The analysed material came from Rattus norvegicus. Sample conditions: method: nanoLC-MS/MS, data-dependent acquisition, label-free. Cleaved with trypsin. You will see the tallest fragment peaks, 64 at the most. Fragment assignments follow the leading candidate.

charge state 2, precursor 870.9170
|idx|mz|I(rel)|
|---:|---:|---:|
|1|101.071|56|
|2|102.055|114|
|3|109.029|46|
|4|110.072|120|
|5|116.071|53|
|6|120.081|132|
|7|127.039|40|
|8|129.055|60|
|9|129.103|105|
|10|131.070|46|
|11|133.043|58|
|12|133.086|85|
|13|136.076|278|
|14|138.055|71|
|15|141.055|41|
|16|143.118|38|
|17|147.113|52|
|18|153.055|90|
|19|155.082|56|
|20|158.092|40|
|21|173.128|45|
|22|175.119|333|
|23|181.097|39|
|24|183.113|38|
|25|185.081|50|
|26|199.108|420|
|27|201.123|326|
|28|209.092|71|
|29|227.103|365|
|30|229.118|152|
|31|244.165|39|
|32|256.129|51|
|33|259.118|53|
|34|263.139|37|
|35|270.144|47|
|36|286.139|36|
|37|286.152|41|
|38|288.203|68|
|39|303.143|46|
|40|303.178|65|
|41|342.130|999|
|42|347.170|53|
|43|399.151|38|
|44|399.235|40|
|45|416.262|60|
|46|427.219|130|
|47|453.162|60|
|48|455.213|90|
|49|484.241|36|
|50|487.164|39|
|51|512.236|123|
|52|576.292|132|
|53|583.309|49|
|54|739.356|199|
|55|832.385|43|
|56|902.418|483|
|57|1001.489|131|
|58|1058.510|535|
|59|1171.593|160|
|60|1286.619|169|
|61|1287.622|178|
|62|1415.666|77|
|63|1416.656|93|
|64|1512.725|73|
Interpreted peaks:
ion	m/z
y1 +R	175.119
y2 +Q	303.178
y3 +L	416.262
y4 +C[+57.0215]	576.292
y5 +Y	739.356
y6 +Y	902.418
y7 +V	1001.489
y8 +G	1058.510
y9 +L	1171.593
y10 +D	1286.619
y11 +E	1415.666
y12 +P	1512.725
b2 +VE	229.118
b4 +PE	455.213
y1-NH3	158.092
y2-NH3	286.152
y3-NH3	399.235
a2	201.123
a4	427.219
internal-EP-CO	199.108
internal-EP-H2O	209.092
internal-EP	227.103
internal-VY	263.139
internal-DLG	286.139
internal-PED	342.130
internal-YYC[+57.0215]	487.164
internal-PEDLG	512.236
imm. Q	101.071
imm. E	102.055
imm. C(cam)	133.043
imm. Y	136.076
y10 M+1	1287.622
Top candidate: VEPEDLGVYYC[+57.0215]LQR
Confidence in the match: very high, 99%
PTMs: carbamidomethylation on C11 | Calculated mass: 1739.8189 Da | Precursor mass error: +0.3 ppm | Share of listed intensity explained: 76% | Cleavages seen: 12 of 13 | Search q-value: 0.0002 | Protein match: Ig-like domain-containing protein (A0ABK0LYH9) | Position in protein: 83-96 | Organism: Rattus norvegicus | Measured neutral mass: 1739.819 Da | Order taken from the database: V1-E2